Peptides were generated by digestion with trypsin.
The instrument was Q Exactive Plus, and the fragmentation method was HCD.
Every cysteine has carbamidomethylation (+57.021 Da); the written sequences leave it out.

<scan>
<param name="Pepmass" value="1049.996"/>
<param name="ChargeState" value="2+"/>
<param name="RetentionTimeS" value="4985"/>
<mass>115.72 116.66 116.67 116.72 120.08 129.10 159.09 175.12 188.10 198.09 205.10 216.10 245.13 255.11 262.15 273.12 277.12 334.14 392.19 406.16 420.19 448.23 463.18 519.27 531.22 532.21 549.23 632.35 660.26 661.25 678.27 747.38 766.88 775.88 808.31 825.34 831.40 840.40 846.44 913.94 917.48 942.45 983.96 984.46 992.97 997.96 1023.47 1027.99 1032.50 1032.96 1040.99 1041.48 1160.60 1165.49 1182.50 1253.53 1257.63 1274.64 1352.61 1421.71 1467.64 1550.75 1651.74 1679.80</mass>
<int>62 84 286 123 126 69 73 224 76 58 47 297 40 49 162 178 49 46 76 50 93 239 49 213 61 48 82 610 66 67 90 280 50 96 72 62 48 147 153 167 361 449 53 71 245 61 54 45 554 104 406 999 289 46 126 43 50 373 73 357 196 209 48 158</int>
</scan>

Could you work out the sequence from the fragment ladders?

The 2+ precursor at m/z 1049.996 corresponds to a neutral mass of 2097.977 Da.

Starting from water plus a proton (19.018), the y series reads from the C-terminus:
y1 175.12: +156.10 = R
y2 262.15: +87.03 = S
y3 448.23: +186.08 = W
y4 519.27: +71.04 = A
y5 632.35: +113.08 = L/I
y6 747.38: +115.03 = D
y7 846.44: +99.06 = V
y8 917.48: +71.04 = A
y9 1032.50: +115.02 = D
y10 1160.60: +128.10 = K
y11 1274.64: +114.04 = N
y12 1421.71: +147.07 = F
y13 1550.75: +129.04 = E
y14 1679.80: +129.05 = E
Subtract the last y ion from the whole peptide (MH+): 419.18 = a gap, not read here

b ladder (N-terminus first), start = proton (1.007):
b2 216.10: +215.09 = a gap that fits N + T, or Q + S (order open)
b3 273.12: +57.02 = G
b4 420.19: +147.07 = F
b5 549.23: +129.04 = E
b6 678.27: +129.04 = E
b7 825.34: +147.07 = F
b? 1182.50: +357.16 = a gap, not read here
b? 1253.53: +71.03 = A
b? 1352.61: +99.08 = V
b? 1467.64: +115.03 = D

Combined: [215.09 Da]GFEEFNKDAVDLAWSR. These steps give only the mass of each gap. L is written for L/I.

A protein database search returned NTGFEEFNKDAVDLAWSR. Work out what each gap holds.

NT weighs 215.091, for the gap of 215.09.
Whole peptide: calculated 2097.976 Da, measured 2097.977.

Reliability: very strong
Annotation:
* 120.08 = Imm-F
* 159.09 = Imm-W
* 175.12 = y1
* 188.10 = a2
* 198.09 = b2-H2O
* 205.10 = internal GF
* 216.10 = b2
* 245.13 = a3
* 255.11 = b3-H2O
* 262.15 = y2
* 273.12 = b3
* 277.12 = internal FE
* 334.14 = internal GFE
* 392.19 = a4
* 406.16 = internal FEE
* 420.19 = b4
* 448.23 = y3
* 463.18 = internal GFEE
* 519.27 = y4
* 531.22 = b5-H2O
* 532.21 = b5-NH3
* 549.23 = b5
* 632.35 = y5
* 660.26 = b6-H2O
* 661.25 = b6-NH3
* 678.27 = b6
* 747.38 = y6
* 766.88 = y13-H2O++
* 775.88 = y13++
* 808.31 = b7-NH3
* 825.34 = b7
* 831.40 = y14-H2O++
* 840.40 = y14++
* 846.44 = y7
* 913.94 = y15++
* 917.48 = y8
* 942.45 = y16++
* 983.96 = y17-H2O++
* 984.46 = y17-NH3++
* 992.97 = y17++
* 1032.50 = y9
* 1040.99 = p-H2O++
* 1041.48 = p-NH3++
* 1160.60 = y10
* 1165.49 = b10-NH3
* 1182.50 = b10
* 1253.53 = b11
* 1274.64 = y11
* 1352.61 = b12
* 1421.71 = y12
* 1467.64 = b13
* 1550.75 = y13
* 1679.80 = y14